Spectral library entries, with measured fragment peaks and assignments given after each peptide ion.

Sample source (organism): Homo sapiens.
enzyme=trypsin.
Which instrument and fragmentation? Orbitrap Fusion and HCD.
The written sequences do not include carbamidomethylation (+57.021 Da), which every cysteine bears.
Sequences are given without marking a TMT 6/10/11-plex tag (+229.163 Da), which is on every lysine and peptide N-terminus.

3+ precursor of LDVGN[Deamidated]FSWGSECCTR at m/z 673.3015
120.08 67 Imm-F
132.08 16
133.04 8 Imm-C(cam)
136.08 3
145.06 3 GS internal
158.09 3 y1-NH3+
159.09 100 Imm-W
170.06 8
173.06 3 GN[Deamidated] internal
175.12 15 y1+
178.07 3
187.09 10
211.09 5
215.10 2 DV internal
226.27 14
230.17 26 whole tag
235.11 11 FS internal
246.12 13 SW-CO internal
248.18 6
259.14 3 y2-NH3+
268.11 3
270.11 3
272.07 2
274.12 7 SW internal
276.17 5 y2+
315.26 6 a1+
321.07 3 CC internal
332.12 3
343.25 10 b1+
376.28 9
419.17 4 y3-NH3+
436.20 10 y3+
458.28 47 b2+
504.77 4
529.36 5 a3+
543.33 3
557.35 20 b3+
579.20 4 y4-NH3+
592.35 3
596.23 21 y4+
598.23 2
614.37 26 b4+
631.40 3
632.38 4
657.42 4
683.39 3
691.41 3
707.26 3 y5-H2O+
725.27 13 y5+
729.40 77 b5+
731.41 5
778.30 2
812.30 16 y6+
846.45 3
848.47 10 a6+
851.31 8 y7-H2O+
863.51 3
869.32 67 y7+
876.47 19 b6+
935.50 6 a7+
945.48 14 b7-H2O+
963.50 12 b7+
1055.41 13 y8+
1142.43 9 y9+
Reliability: secure

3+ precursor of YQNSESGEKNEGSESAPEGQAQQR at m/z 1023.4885
158.09 7 y1-NH3+
173.15 7
175.12 34 y1+
176.16 7
188.16 7
227.10 6 PE internal
230.17 100 whole tag
286.15 8 y2-NH3+
303.18 6 y2+
365.24 14 a1+
393.23 29 b1+
412.18 6 PEGQ internal
431.23 8 y3+
502.27 10 y4+
521.29 23 b2+
635.33 13 b3+
687.35 41 y6+
722.36 8 b4+
727.39 6
741.39 11 b9++
798.41 10 b10++
823.42 7
848.93 9
851.41 17 b5+
862.92 14 b11++
896.42 11 y8-NH3+
913.45 52 y8+
938.44 8 b6+
972.98 6 y16++
973.48 9 y16++ isotope
984.48 15 y9+
999.47 14 b14++
1012.47 6
1017.49 8 precursor-H2O+++
1017.82 31 precursor-NH3+++
1034.49 7 b15-NH3++
1042.99 12 b15++
1043.49 21 b15++ isotope
1064.51 10
1066.49 7
1069.51 6 b16-H2O++
1071.52 28 y10+
1078.51 21 b16++
1079.49 14
1109.54 11 y19++
1124.50 14 b8+
1191.56 7 b18++
1200.56 9 y11+
1217.56 6 y21++
1275.57 7 b20-NH3++
1287.59 10 y12+
1330.60 10
1338.61 6 y23++
1344.61 34 y13+
1420.64 10
1439.65 11
1440.60 7
1447.66 20 b23++
1455.66 9 y14-H2O+
1456.16 29
1473.66 8 y14+
1474.64 7
1587.72 11 y15+
1588.69 10
Reliability: secure

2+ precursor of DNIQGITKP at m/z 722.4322
136.08 9
173.15 6
175.12 7
175.16 6
186.15 5
188.16 7
226.26 6
230.17 100 whole tag
232.14 4
248.18 19
273.21 10
285.14 16
313.24 4
345.20 49 b1+
376.27 16
384.21 8
431.24 6 a2+
444.31 6
459.24 28 b2+
459.31 4 TK internal
460.23 5
473.33 14 y2+
504.33 4
544.33 23 a3+
572.32 18 b3+
574.37 15 y3+
621.30 9
629.42 4 GITK internal
650.90 13
664.90 19 b8++
672.38 6 a4+
673.90 17
686.40 4
694.37 4
700.38 18 b4+
702.40 5
713.44 6
713.91 11 precursor-NH3++
714.47 16
730.37 5
744.48 15 y5+
747.39 4
757.39 18 b5+
842.49 10 a6+
855.52 4
870.49 17 b6+
871.50 8
872.54 14 y6+
887.61 13
927.53 4
953.52 4 b7-H2O+
971.53 11 b7+
985.62 5 y7+
988.59 8
1059.70 4
1099.66 14 y8+
1155.66 4
1171.65 8
1189.69 4
1214.70 4
1269.70 4
1285.74 8
1286.73 22
1289.74 16
Reliability: secure